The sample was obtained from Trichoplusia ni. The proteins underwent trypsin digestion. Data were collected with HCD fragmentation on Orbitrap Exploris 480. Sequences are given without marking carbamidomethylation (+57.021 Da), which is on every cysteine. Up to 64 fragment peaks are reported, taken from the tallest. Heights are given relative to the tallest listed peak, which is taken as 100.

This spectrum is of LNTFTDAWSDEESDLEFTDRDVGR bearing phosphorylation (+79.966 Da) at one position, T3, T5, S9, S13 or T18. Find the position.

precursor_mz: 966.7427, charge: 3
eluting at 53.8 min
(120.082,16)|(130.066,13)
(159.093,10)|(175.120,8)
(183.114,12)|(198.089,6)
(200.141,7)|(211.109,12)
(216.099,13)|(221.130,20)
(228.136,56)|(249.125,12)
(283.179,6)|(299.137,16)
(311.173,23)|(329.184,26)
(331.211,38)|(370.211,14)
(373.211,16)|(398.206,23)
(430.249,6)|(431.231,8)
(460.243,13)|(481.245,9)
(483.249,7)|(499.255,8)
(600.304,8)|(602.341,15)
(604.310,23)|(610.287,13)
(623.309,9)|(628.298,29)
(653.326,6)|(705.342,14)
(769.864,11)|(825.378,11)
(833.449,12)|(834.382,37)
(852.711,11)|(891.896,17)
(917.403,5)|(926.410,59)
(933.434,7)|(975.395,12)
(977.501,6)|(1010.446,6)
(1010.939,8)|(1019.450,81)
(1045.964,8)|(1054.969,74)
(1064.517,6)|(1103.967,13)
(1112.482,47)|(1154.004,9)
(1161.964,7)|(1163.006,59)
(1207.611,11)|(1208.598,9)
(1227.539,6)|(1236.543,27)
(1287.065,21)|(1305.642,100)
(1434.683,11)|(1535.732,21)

Ion evidence (y16 2+ at 975.395 and y18 2+ at 1103.967) fits S9, not T5. The assignment to S9 agrees with y12 2+ at 705.342, y14 2+ at 834.382 and y15 2+ at 891.896, while the assignment to S13 does not. A fit to b3 at 329.184, y16 2+ at 975.395 and y18 2+ at 1103.967 is obtained with S9 and not with T3. The site turns out to be S9: LNTFTDAWS[Phospho]DEESDLEFTDRDVGR.

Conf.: 99%
Matched peaks: 120.08 imm(F) | 159.09 imm(W) | 175.12 y1 | 198.09 int(NT-H2O) | 200.14 a2 | 211.11 b2-NH3 | 216.10 int(NT) | 221.13 int(TF-CO) | 228.14 b2 | 249.13 int(TF) | 311.17 b3-H2O | 329.18 b3 | 331.21 y3 | 483.25 y8 2+ | 602.34 y5 | 604.31 y10 2+ | 705.34 y12 2+ | 769.86 y13 2+ | 825.38 y14-H2O 2+ | 834.38 y14 2+ | 891.90 y15 2+ | 926.41 y16-H3PO4 2+ | 975.40 y16 2+ | 1019.45 y17-H3PO4 2+ | 1054.97 y18-H3PO4 2+ | 1103.97 y18 2+ | 1112.48 y19-H3PO4 2+ | 1163.01 y20-H3PO4 2+ | 1207.61 y10 | 1236.54 y21-H3PO4 2+ | 1287.07 y22-H3PO4 2+